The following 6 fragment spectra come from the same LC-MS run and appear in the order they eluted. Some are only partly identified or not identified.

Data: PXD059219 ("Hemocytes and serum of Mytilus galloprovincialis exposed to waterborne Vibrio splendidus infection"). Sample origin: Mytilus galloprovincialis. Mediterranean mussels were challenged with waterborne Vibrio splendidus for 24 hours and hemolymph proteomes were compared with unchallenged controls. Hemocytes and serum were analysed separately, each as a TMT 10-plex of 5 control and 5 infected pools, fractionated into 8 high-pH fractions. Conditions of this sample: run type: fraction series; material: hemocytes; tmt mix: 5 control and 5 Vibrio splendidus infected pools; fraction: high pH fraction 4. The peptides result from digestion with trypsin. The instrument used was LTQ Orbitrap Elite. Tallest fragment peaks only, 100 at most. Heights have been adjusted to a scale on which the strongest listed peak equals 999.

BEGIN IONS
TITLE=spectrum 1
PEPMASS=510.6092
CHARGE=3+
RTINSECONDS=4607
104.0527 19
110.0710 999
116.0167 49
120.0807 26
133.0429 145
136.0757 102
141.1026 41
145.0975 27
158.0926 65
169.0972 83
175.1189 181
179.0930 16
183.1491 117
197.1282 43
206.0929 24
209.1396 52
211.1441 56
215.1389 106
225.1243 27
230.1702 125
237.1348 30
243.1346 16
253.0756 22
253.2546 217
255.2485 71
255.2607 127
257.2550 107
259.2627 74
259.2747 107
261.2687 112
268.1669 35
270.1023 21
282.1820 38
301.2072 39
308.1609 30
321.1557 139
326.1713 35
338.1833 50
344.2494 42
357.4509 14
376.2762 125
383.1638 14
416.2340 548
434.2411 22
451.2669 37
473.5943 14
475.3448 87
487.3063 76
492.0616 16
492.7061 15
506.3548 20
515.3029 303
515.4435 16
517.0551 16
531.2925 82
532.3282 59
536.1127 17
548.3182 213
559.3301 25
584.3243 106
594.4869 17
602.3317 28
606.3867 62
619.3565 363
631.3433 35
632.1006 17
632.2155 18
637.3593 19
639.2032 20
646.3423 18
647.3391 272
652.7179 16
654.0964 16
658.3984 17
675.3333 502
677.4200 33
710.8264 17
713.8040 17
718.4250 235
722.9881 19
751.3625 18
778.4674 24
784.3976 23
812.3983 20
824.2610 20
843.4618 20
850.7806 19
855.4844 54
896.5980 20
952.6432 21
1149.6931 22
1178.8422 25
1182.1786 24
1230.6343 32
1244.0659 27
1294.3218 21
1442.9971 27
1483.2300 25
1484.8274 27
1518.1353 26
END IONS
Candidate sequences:
1. (+229.16)-ADVC(+57.02)HVAPIYR (very high)
Modifications: a TMT 6/10/11-plex tag on the N-terminus and carbamidomethylation on C4; Theoretical neutral mass: 1528.8023 Da; Protein: P-type domain-containing protein (MGAL_10B026390, A0A8B6FNS5)
Assignments: H immonium 110.0710, b2 416.2340, b4 675.3333, y5 619.3565, b3 515.3029, a4 647.3391, y6 718.4250, y4 548.3182, y1 175.1189, C(cam) immonium 133.0429, y2-NH3 321.1557, intact tag 230.1702, PI-CO internal 183.1491, Y immonium 136.0757, AP internal 169.0972, y4-NH3 531.2925, a3 487.3063, y1-NH3 158.0926, PI internal 211.1441, y7 855.4844, HV-CO internal 209.1396, y2 338.1833, AP-CO internal 141.1026, b1 301.2072, API internal 282.1820, y3 451.2669, VAP internal 268.1669, HV internal 237.1348, y5-NH3 602.3317, a5 784.3976, y3-NH3 434.2411, b5 812.3983

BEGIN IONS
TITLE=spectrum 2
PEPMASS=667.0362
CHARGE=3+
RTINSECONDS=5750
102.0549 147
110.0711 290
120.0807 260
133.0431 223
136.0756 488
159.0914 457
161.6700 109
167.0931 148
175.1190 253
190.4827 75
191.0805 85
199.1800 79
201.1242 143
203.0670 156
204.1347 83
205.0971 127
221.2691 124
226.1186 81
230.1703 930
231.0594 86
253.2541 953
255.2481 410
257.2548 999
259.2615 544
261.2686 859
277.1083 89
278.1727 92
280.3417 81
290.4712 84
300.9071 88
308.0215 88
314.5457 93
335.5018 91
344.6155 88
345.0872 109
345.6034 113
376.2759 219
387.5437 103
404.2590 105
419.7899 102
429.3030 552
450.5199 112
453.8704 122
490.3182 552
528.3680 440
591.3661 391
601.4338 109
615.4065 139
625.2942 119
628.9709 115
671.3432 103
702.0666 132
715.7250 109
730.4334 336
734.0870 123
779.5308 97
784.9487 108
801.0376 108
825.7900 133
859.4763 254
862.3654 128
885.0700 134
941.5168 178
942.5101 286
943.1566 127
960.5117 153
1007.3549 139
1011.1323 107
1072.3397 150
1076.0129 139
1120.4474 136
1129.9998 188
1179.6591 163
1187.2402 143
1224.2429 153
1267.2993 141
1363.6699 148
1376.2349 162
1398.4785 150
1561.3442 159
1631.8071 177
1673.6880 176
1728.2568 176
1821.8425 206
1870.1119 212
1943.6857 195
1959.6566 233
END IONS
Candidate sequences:
1. K(+229.16)AVSDETVYWTGGK(+229.16) (very high)
Modifications: a TMT 6/10/11-plex tag on K1 and a TMT 6/10/11-plex tag on K14; Theoretical neutral mass: 1998.0828 Da; Protein: Metalloendopeptidase (MGAL_10B038792, A0A8B6CNH6)
Assignments: intact tag 230.1703, y3 490.3182, b2 429.3030, Y immonium 136.0756, W immonium 159.0914, b3 528.3680, y4 591.3661, b5 730.4334, b7-H2O 942.5101, b6 859.4763, y1 376.2759, b7 960.5117, E immonium 102.0549, b4 615.4065

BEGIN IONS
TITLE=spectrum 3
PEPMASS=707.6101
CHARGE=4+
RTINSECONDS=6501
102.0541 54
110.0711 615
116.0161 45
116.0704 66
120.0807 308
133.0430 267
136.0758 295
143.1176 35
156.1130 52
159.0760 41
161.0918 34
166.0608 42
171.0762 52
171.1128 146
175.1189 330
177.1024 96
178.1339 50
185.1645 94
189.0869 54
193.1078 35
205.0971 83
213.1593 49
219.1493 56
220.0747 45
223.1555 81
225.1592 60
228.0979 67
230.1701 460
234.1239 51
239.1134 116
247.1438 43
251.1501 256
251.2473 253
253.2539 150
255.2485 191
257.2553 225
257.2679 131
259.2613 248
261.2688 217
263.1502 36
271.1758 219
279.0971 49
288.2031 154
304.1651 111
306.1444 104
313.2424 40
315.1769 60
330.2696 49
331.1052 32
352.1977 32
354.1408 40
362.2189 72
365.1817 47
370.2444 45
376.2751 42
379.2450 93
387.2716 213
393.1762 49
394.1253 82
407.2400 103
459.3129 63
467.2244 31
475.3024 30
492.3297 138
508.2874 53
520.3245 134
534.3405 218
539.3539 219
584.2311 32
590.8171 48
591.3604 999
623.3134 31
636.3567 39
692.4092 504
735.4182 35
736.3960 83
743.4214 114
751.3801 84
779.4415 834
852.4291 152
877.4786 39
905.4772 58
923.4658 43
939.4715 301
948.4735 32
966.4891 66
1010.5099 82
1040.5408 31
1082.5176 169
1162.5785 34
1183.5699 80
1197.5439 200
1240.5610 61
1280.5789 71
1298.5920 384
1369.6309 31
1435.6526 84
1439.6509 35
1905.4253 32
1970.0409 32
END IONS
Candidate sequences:
1. IGVLHTDTETK(+229.16)YDDAC(+57.02)STGFVIR (very high)
Modifications: a TMT 6/10/11-plex tag on K11 and carbamidomethylation on C16; Theoretical neutral mass: 2826.4061 Da
Assignments: y5 591.3604, y7 779.4415, H immonium 110.0711, y6 692.4092, intact tag 230.1701, y1 175.1189, F immonium 120.0807, y8 939.4715, Y immonium 136.0758, C(cam) immonium 133.0430, LH internal 251.1501, y2-NH3 271.1758, y4 534.3405, y3 387.2716, y2 288.2031, b2 171.1128, a5 492.3297, b5 520.3245, HT internal 239.1134, GFV internal 304.1651, TGF internal 306.1444, GVLH internal 407.2400, GF-CO internal 177.1024, VL-CO internal 185.1645, K(+229.16)YDD internal 751.3801, GF internal 205.0971, b7 736.3960, YDD internal 394.1253, y9 1010.5099, LH-CO internal 223.1555, b9 966.4891, TK(+229.16) internal 459.3129, y11 1240.5610, FV-CO internal 219.1493, E immonium 102.0541, ST internal 189.0869, ST-H2O internal 171.0762, STGF internal 393.1762, VL internal 213.1593, YD internal 279.0971, y3-NH3 370.2444, FV internal 247.1438, TG internal 159.0760, HTD internal 354.1408, K(+229.16)YD internal 636.3567, a2 143.1176, ST-CO internal 161.0918, b9-H2O 948.4735, LHT internal 352.1977, LHTD internal 467.2244

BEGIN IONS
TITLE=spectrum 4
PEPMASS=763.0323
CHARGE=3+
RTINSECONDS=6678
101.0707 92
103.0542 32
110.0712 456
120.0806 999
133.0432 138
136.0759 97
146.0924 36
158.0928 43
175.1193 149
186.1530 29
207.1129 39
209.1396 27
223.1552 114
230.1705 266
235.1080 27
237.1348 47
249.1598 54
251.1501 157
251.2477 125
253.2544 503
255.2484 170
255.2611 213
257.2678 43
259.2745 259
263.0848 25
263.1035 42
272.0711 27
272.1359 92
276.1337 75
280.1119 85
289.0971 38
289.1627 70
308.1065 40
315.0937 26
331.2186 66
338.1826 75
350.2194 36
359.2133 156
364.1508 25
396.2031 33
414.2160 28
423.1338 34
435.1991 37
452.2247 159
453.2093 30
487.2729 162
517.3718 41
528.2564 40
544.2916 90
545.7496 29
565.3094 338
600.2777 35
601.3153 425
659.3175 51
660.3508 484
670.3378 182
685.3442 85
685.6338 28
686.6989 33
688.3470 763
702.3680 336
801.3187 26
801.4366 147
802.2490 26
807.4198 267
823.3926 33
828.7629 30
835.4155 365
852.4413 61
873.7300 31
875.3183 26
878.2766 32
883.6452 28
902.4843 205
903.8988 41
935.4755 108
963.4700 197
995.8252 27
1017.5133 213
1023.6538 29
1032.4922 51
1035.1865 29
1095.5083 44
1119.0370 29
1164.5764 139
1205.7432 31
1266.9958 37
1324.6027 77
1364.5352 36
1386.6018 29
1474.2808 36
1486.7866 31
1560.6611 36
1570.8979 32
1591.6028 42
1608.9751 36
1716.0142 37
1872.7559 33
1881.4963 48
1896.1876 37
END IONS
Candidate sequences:
1. (+229.16)-EQGGSFQC(+57.02)FDTVHIYNR (moderate)
Assignments: F immonium 120.0806, b5 688.3470, a5 660.3508, H immonium 110.0712, b4 601.3153, b6 835.4155, y4 565.3094, y5 702.3680, a6 807.4198, intact tag 230.1705, y8 1017.5133, y7 902.4843, b7 963.4700, b5-H2O 670.3378, b2 487.2729, y3 452.2247, HI internal 251.1501, b1 359.2133, y1 175.1193, y6 801.4366, y9 1164.5764, C(cam) immonium 133.0432, HI-CO internal 223.1552, a7 935.4755, Y immonium 136.0759, Q immonium 101.0707, y2-NH3 272.1359, b3 544.2916, C(+57.02)F-CO internal 280.1119, y5-NH3 685.3442, y10 1324.6027, FQ internal 276.1337, TVH internal 338.1826, y2 289.1627, a1 331.2186, VH internal 237.1348, y1-NH3 158.0928, FD internal 263.1035, HIYN internal 528.2564, C(+57.02)F internal 308.1065, SF-CO internal 207.1129, QC(+57.02) internal 289.0971, y3-NH3 435.1991, VHI internal 350.2194, C(+57.02)FD internal 423.1338, DTVH internal 453.2093, HIY internal 414.2160, VH-CO internal 209.1396, SF internal 235.1080, FDT internal 364.1508

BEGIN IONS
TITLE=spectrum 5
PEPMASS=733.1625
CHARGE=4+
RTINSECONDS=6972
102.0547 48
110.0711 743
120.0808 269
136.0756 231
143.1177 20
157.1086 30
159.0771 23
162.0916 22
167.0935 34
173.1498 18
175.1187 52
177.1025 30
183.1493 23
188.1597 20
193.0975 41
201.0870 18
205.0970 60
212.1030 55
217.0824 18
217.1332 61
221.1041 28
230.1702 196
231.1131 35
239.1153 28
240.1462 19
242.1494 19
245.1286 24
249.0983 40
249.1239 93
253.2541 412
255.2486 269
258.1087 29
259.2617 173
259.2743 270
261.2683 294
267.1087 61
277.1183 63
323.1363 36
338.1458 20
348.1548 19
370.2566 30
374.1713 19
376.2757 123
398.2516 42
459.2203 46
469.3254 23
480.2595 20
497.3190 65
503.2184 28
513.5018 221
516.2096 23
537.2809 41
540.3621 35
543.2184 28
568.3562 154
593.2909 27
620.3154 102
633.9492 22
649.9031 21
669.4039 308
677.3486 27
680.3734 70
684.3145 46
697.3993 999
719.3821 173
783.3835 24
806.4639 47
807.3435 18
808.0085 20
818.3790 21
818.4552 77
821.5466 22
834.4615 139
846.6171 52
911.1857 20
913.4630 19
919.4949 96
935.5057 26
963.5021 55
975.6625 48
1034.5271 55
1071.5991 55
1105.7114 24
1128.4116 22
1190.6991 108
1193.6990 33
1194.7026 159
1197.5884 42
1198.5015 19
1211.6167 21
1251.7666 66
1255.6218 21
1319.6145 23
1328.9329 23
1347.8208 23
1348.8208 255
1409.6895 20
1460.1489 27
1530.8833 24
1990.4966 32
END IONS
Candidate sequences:
1. RQIVAEHEFEAGTLPFEELK(+229.16)K(+229.16) (very high)
Modifications: a TMT 6/10/11-plex tag on K20 and a TMT 6/10/11-plex tag on K21; Theoretical neutral mass: 2928.6115 Da
Assignments: b6 697.3993, H immonium 110.0711, a6 669.4039, F immonium 120.0808, y7 1348.8208, intact tag 230.1702, b5 568.3562, b7 834.4615, y1 376.2757, b10 2+ 620.3154, b6-NH3 680.3734, y6 1251.7666, b4 497.3190, b8 963.5021, y3 846.6171, y4 975.6625, E immonium 102.0547, a7 806.4639, b3 398.2516, a5 540.3621, a3 370.2566, EAG internal 258.1087, EHEF internal 543.2184, a8 935.5057, a4 469.3254, AEH internal 338.1458, FEA internal 348.1548, PFE internal 374.1713, b16 2+ 913.4630

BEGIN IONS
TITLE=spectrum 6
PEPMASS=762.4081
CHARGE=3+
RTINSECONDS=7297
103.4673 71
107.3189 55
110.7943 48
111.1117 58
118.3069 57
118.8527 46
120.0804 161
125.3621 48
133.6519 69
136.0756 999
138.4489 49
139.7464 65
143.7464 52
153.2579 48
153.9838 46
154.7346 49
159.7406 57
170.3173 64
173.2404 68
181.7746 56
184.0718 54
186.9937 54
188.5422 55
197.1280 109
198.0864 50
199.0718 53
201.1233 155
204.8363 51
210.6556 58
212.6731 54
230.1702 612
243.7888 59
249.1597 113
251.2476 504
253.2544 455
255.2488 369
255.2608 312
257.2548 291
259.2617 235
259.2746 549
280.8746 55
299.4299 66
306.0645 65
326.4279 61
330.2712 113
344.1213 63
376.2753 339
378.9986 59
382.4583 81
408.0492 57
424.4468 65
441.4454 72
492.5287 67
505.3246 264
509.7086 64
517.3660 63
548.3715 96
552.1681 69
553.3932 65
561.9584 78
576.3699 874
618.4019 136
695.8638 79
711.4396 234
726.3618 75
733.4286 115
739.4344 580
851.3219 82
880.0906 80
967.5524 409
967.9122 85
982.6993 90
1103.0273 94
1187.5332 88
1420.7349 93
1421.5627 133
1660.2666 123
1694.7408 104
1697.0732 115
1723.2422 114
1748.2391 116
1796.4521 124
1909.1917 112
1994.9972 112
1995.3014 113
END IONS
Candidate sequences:
1. K(+229.16)FAYIDLENNDDLEK(+229.16) (high)
Modifications: a TMT 6/10/11-plex tag on K1 and a TMT 6/10/11-plex tag on K15; Theoretical neutral mass: 2284.1993 Da; Protein: Nucleolin (MGAL_10B047439, A0A8B6EPX2)
Assignments: Y immonium 136.0756, b3 576.3699, intact tag 230.1702, b4 739.4344, b6 967.5524, y1 376.2753, a4 711.4396, F immonium 120.0804, y3 618.4019, y4 733.4286, a1 330.2712, a3 548.3715, b10-NH3 1420.7349, NND internal 344.1213